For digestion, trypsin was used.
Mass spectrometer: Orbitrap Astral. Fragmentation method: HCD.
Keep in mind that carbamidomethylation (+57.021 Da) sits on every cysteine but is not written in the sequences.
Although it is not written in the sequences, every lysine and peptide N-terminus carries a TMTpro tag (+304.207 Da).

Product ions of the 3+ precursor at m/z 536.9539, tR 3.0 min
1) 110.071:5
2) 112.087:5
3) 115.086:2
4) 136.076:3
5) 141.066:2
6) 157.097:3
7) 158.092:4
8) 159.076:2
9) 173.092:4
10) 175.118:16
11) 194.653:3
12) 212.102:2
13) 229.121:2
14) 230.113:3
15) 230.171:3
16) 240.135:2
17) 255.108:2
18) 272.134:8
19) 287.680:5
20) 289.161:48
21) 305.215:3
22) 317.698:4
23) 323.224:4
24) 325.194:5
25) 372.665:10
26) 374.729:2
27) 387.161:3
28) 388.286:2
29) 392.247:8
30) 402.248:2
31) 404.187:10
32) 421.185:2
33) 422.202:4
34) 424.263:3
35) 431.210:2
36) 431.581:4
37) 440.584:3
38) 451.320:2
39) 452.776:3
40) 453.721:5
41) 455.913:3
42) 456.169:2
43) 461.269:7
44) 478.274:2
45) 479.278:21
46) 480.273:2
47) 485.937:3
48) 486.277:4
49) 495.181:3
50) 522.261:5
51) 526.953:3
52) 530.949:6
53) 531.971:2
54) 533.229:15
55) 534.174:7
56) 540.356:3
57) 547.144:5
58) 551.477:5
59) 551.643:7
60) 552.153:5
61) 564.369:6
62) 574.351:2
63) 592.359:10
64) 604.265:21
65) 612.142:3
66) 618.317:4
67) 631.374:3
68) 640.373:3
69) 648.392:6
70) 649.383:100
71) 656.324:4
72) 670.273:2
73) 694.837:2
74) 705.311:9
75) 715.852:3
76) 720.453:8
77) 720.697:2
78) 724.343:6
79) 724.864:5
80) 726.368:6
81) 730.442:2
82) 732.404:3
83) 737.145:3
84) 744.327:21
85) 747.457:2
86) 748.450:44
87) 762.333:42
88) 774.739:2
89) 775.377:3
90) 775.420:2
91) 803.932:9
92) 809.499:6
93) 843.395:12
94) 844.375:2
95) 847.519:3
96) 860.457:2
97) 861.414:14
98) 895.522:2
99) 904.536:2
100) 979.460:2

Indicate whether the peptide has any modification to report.
No, none.

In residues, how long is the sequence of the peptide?
13 residues long.

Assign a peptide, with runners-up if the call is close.
#1 SSIGVVGTAEDNR, probability 0.99

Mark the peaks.
175.118 is y1 | 289.161 is y2 | 404.187 is y3 | 533.229 is y4 | 604.265 is y5 | 705.311 is y6 | 762.333 is y7 | 861.414 is y8 | 431.210 is y8^2 | 392.247 is b1 | 479.278 is b2 | 592.359 is b3 | 649.383 is b4 | 748.450 is b5 | 847.519 is b6 | 904.536 is b7 | 158.092 is y1-NH3 | 272.134 is y2-NH3 | 387.161 is y3-NH3 | 744.327 is y7-H2O | 372.665 is y7-H2O^2 | 843.395 is y8-H2O | 844.375 is y8-NH3 | 422.202 is y8-H2O^2 | 461.269 is b2-H2O | 574.351 is b3-H2O | 631.374 is b4-H2O | 730.442 is b5-H2O | 564.369 is a3 | 720.453 is a5 | 530.949 is precursor-H2O^3 | 141.066 is internal-GT-H2O | 157.097 is internal-GV | 159.076 is internal-GT | 173.092 is internal-TA | 212.102 is internal-GTA-H2O | 230.113 is internal-GTA | 112.087 is imm R-NH3 | 305.215 is whole tag

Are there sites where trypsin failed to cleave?
It has none.

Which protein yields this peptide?
D-dopachrome decarboxylase (DDT, P30046), residues 63 to 75 (shared; other genes: 1).

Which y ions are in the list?
y1, y2, y3, y4, y5, y6, y7 and y8.

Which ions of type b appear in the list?
b1, b2, b3, b4, b5, b6 and b7.